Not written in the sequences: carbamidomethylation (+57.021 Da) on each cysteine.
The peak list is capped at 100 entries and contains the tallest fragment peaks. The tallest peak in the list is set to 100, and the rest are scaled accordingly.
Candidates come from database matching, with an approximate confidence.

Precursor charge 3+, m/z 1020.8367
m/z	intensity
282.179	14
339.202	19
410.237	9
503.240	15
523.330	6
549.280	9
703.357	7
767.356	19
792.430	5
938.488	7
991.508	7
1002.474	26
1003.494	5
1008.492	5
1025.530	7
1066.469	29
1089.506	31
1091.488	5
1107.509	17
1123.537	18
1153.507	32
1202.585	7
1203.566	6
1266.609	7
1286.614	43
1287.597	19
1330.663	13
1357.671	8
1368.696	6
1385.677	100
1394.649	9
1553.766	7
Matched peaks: 1385.677 (b11) | 1286.614 (b10) | 1153.507 (y10) | 1089.506 (y10-64) | 1066.469 (y9) | 1002.474 (y9-64) | 767.356 (y6) | 339.202 (internal PALG) | 1123.537 (b9) | 282.179 (internal PAL) | 1394.649 (y13) | 410.237 (internal PALGA) | 549.280 (y4) | 1357.671 (a11) | 703.357 (y6-64) | 1553.766 (b13) | 1266.609 (y11) | 1203.566 (y22(2+)) | 792.430 (b6)
ID: LWELLHSEDYVPALGALSGNQAM[Oxidation]QM[Oxidation]VR, probability 90%
Calculated monoisotopic mass: 3059.4845 Da
Error: +1.2 ppm
Matched intensity: 77%
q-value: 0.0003
Neutral mass: 3059.488 Da
Residues whose order the peaks leave open: L1-L5, S7-D9, P12-A13, G15-A16, G19-Q21, A22-M23, Q24-R27

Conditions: Experimental condition: organism: biofilm bacterial community (Sphingomonas, Caulobacter, Acidovorax); material: biofilm scraped from pool wall; setting: storage pool for radioactive materials in a nuclear facility. Digested with trypsin. Spectra were acquired on Q Exactive HF.